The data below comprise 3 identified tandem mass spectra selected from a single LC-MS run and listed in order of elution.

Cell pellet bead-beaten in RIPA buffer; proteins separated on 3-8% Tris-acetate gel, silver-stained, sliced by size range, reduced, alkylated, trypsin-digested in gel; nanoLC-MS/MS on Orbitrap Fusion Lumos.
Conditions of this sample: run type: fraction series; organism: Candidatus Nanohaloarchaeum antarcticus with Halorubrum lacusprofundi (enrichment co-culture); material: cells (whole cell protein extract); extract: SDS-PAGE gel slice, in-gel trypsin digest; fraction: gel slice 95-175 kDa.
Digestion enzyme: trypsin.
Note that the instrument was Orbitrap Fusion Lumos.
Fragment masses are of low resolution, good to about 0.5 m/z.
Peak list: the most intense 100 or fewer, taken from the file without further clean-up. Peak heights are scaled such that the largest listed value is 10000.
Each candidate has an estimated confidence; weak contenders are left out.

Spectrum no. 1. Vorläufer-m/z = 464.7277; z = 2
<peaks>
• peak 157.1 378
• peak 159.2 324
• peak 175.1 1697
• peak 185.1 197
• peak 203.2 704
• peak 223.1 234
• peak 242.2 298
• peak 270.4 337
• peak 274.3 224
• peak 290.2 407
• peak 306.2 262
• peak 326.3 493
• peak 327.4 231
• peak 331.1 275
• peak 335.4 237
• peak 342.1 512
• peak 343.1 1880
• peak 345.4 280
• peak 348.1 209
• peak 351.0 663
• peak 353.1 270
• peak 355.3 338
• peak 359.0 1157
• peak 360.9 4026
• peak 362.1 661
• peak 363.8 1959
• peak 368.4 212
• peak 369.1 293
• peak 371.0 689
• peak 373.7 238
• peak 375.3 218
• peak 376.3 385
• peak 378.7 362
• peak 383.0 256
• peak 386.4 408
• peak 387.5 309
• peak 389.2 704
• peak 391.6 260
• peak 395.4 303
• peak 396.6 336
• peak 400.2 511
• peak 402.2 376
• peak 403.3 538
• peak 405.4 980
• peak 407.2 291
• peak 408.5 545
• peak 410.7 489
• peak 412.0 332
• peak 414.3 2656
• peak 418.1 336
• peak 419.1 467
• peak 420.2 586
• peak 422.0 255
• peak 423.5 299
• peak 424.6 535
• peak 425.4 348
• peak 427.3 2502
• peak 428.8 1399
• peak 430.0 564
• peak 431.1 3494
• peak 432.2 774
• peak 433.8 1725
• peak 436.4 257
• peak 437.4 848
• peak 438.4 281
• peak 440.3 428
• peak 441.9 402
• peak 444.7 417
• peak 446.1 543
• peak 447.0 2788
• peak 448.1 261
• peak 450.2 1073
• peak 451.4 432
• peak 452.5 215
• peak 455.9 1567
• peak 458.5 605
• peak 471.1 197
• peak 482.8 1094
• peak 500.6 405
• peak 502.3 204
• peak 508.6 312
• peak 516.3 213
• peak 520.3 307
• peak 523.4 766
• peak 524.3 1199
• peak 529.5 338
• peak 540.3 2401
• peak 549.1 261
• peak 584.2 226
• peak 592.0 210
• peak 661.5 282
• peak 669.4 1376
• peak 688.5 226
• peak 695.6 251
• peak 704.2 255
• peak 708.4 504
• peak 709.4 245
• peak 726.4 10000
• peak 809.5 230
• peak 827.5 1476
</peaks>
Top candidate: TTGEIHDR
Match probability: 99%
Other contenders: -
Mass error: -0.2 ppm
Bond coverage: 6 of 7
Neutral mass: 927.441 Da
Fragment matches: 290.2: y2 +DR | 427.3: y3 +H | 540.3: y4 +I | 669.4: y5 +E | 726.4: y6 +G | 363.8: y6++ | 827.5: y7 +T | 414.3: y7++ | 203.2: b2 +TT | 389.2: b4 +GE | 502.3: b5 +I | 523.4: y4-NH3 | 708.4: y6-H2O | 809.5: y7-H2O | 405.4: y7-H2O++ | 185.1: b2-H2O | 242.2: b3-H2O | 175.1: y1 or a2 | 455.9: p-H2O++

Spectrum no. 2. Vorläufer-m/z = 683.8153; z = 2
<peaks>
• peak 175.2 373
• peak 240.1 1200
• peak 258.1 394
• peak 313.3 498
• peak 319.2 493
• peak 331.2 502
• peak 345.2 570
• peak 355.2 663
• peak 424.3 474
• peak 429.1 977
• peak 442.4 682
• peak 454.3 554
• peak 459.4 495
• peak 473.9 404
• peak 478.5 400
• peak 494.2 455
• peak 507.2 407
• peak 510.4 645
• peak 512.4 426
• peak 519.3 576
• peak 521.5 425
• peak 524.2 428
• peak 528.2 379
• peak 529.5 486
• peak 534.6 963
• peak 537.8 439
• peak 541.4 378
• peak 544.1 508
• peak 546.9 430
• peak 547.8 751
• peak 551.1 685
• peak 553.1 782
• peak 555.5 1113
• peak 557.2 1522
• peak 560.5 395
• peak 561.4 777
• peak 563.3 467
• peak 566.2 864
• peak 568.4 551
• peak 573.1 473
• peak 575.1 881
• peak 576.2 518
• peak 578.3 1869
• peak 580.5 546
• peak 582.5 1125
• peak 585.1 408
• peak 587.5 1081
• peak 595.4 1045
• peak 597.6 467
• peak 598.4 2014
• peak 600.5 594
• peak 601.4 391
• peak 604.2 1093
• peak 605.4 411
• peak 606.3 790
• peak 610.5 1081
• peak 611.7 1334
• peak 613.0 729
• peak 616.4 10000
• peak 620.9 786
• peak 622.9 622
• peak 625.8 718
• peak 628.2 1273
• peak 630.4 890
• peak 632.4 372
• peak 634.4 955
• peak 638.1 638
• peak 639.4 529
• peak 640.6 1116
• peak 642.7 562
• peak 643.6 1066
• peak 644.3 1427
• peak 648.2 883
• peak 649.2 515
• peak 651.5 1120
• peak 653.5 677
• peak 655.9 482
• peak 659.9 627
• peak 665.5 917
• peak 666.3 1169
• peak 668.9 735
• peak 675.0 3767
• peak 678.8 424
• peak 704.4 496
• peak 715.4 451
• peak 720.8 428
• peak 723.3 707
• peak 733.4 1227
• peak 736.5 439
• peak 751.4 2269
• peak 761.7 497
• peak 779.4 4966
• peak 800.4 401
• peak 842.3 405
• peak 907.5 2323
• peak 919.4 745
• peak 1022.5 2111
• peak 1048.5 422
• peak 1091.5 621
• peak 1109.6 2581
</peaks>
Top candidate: (+42.01)-SQSDKYPAESGR
Match probability: 99%
Other contenders: -
Mass error: -0.0 ppm
Bond coverage: 9 of 11
Neutral mass: 1365.616 Da
Fragment matches: 175.2: y1 +R | 319.2: y3 +SG | 519.3: y5 +AE | 616.4: y6 +P | 779.4: y7 +Y | 907.5: y8 +K | 1022.5: y9 +D | 1109.6: y10 +S | 555.5: y10++ | 258.1: b2 +(+42.01)-SQ | 345.2: b3 +S | 751.4: b6 +DKY | 919.4: b8 +PA | 1048.5: b9 +E | 598.4: y6-H2O | 610.5: y11-H2O++ | 240.1: b2-H2O | 733.4: b6-H2O | 675.0: p-H2O++

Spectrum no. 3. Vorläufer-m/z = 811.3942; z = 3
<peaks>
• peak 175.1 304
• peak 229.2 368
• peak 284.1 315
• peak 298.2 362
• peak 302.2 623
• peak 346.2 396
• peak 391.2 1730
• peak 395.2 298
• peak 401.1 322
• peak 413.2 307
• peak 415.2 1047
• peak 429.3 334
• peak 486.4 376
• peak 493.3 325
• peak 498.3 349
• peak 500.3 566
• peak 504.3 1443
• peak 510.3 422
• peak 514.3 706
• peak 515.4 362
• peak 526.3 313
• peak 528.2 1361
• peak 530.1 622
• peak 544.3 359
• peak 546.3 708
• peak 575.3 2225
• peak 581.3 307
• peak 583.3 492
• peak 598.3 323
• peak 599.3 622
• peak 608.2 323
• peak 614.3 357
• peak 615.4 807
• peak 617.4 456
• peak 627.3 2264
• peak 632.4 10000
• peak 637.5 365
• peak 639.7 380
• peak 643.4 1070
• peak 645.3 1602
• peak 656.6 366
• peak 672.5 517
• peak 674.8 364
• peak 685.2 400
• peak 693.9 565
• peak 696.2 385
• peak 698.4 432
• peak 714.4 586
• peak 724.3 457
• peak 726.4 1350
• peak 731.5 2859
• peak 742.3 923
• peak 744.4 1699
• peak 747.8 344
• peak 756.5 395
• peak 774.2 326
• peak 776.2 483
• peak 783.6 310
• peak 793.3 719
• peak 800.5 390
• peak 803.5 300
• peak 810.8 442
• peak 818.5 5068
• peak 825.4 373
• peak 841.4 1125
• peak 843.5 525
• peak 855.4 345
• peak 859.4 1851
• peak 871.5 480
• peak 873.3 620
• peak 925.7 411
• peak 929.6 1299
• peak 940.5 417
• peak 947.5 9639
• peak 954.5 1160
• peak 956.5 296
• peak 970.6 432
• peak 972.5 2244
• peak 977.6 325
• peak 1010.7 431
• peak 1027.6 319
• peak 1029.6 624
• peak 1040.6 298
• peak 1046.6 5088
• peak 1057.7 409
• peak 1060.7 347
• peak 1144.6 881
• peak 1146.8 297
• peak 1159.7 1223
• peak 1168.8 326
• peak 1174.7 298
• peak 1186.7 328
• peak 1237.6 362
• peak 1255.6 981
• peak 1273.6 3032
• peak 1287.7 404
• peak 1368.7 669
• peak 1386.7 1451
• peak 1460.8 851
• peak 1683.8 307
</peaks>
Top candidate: EATEDVVDIGDELVESVGALSER
Match probability: 99%
Other contenders: -
Mass error: +0.2 ppm
Bond coverage: 17 of 22
Neutral mass: 2431.161 Da
Fragment matches: 175.1: y1 +R | 391.2: y3 +SE | 504.3: y4 +L | 575.3: y5 +A | 632.4: y6 +G | 731.5: y7 +V | 818.5: y8 +S | 947.5: y9 +E | 1046.6: y10 +V | 1159.7: y11 +L | 1460.8: y14 +GDE | 302.2: b3 +EAT | 546.3: b5 +ED | 645.3: b6 +V | 744.4: b7 +V | 859.4: b8 +D | 972.5: b9 +I | 1144.6: b11 +GD | 1273.6: b12 +E | 1386.7: b13 +L | 615.4: y6-NH3 | 714.4: y7-NH3 | 800.5: y8-H2O | 413.2: b4-H2O | 528.2: b5-H2O | 627.3: b6-H2O | 726.4: b7-H2O | 841.4: b8-H2O | 954.5: b9-H2O | 1255.6: b12-H2O | 1368.7: b13-H2O | 1683.8: b16-H2O | 929.6: b18++ or y9-H2O